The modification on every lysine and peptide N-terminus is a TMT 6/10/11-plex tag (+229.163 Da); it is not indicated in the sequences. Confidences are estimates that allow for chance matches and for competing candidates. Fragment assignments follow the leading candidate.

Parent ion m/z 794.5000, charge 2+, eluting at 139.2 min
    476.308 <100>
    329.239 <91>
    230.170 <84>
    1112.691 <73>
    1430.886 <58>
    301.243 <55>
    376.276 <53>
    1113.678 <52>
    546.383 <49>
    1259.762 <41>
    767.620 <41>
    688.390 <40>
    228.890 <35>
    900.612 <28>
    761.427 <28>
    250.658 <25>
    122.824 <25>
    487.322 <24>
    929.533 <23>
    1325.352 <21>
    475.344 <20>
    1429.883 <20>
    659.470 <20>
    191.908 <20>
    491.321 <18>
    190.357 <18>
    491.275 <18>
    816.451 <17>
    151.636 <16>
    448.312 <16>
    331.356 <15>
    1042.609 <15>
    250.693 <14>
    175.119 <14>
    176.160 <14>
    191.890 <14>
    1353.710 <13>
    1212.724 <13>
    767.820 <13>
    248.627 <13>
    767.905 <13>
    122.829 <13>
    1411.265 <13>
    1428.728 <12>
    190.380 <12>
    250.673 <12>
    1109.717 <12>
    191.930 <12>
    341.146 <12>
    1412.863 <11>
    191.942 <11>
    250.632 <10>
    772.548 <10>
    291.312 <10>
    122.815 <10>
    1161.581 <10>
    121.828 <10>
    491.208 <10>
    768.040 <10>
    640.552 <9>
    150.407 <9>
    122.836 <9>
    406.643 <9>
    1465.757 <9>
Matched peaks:
y1	376.28
y2	475.34
y3	546.38
y4	659.47
y5	772.55
y7	900.61
y9	1112.69
y10	1259.76
b1	329.24
b2	476.31
b4	688.39
b6	816.45
b7	929.53
b8	1042.61
b10	1212.72
a1	301.24
a2	448.31
int(PDGA)	341.15
whole tag	230.17
Assignment: VFPDGALLAVK
Probability: 0.99
PTMs: only the fixed ones
Formula: C70[13C]8H128N14[15N]2O18
Mass error: +3.3 ppm
Backbone bonds with an ion: 8 of 10
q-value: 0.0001
Species: Lacticaseibacillus rhamnosus
Measured neutral mass: 1586.985 Da
Residues whose order the peaks leave open: P3-D4, G5-A6

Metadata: The sample is from Lacticaseibacillus rhamnosus. Recorded for this sample: strain: BS-Pro-8 (KCTC 15876BP); material: bacterial vesicles (extracellular vesicles and cell-derived vesicles, pooled); method: TMT 6-plex, nano-LC C18, Orbitrap Exploris 480; tmt channels: extracellular vesicles and cell-derived vesicles. Protein digestion was performed with trypsin. The method of fragmentation was HCD.